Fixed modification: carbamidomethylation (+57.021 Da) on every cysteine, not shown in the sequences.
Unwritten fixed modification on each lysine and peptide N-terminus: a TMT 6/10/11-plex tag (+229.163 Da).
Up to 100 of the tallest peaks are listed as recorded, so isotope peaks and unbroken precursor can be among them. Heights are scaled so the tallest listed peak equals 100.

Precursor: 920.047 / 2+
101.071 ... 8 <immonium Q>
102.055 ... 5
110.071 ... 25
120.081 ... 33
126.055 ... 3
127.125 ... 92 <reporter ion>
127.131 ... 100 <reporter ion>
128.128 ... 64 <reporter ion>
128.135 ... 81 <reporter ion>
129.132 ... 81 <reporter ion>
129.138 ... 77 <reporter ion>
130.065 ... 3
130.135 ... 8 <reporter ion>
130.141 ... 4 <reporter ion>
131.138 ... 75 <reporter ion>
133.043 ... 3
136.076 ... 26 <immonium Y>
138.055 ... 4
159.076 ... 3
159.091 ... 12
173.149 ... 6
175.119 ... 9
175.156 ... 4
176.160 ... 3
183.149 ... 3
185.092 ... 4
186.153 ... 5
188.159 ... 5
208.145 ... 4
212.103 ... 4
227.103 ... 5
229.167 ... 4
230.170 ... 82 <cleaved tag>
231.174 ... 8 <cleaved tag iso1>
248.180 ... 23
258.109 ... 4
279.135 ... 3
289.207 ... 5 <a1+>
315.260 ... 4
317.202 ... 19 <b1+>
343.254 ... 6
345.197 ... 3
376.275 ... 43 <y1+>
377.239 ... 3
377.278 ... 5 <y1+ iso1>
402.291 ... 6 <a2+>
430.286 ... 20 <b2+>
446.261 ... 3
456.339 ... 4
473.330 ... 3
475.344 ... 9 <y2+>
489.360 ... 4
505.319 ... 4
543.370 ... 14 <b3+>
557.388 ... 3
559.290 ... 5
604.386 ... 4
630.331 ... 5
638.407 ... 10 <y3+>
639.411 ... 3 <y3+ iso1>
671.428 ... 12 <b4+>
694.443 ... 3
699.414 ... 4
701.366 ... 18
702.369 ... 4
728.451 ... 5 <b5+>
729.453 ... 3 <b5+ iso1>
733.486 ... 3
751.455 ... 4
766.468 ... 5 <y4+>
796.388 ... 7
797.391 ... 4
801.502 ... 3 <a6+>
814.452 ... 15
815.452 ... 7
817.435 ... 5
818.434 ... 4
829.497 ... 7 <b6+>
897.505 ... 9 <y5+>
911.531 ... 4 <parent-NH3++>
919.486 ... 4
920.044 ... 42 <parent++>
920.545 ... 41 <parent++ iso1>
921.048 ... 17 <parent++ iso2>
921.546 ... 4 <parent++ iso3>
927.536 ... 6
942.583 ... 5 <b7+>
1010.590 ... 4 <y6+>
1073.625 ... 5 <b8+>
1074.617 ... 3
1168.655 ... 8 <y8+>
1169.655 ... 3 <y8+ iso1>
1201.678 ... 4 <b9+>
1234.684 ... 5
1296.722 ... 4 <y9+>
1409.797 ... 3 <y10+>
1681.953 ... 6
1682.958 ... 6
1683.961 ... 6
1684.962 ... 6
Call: SLLQGTIMQYVK (near certain)
Monoisotopic mass: 1838.0741 Da; Backbone bonds with an ion: 11 of 11; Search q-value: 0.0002; Source protein: Cytoplasmic FMR1-interacting protein (CYFIP1, I3JB95); Organism: Oreochromis niloticus

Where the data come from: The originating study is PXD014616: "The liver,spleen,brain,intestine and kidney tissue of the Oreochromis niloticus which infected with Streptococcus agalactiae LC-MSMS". Material from Oreochromis niloticus niloticus was analysed. Tissue lysis in urea/SDS, reduction, alkylation, trypsin digestion, TMT labelling, pooling, high-pH reversed-phase fractionation, then nanoLC C18 with Q Exactive MS/MS (m/z 350-1300). The sample: fraction: 10. The enzyme used for digestion was trypsin. Acquisition details: instrument Q Exactive, fragmentation HCD.